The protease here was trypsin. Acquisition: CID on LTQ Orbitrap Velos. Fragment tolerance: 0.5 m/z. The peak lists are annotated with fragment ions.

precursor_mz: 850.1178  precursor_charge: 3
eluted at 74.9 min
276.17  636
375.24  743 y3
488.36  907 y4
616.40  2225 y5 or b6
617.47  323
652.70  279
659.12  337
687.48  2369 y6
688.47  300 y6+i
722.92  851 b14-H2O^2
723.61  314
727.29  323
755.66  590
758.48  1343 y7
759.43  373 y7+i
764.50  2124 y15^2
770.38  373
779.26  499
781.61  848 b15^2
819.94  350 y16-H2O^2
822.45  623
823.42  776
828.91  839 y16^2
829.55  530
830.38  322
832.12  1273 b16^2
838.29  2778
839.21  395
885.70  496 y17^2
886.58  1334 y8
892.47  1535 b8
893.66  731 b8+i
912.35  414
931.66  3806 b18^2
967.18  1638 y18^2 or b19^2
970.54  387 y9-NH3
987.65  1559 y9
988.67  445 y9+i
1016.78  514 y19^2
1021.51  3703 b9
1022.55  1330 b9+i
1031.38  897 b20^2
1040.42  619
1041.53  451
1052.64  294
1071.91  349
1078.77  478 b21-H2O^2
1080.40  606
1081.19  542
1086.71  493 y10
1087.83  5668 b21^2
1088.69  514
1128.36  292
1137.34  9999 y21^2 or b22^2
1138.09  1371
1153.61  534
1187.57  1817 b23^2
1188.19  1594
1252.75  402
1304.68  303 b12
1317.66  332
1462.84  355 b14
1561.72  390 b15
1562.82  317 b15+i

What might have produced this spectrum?
AFGIQVYLEPGESAVTQAAQLVTR
Reliability: firm

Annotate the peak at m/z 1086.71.
For m/z 1086.71, the assignment is y10: the last 10 residues (VTQAAQLVTR), charge 1+.

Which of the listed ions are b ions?
b8, b9, b12, b14, b15, b16, b18, b20, b21 and b23.

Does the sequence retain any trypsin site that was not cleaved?
None.

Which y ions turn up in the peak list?
y3, y4, y6, y7, y8, y9, y10, y15, y16, y17 and y19.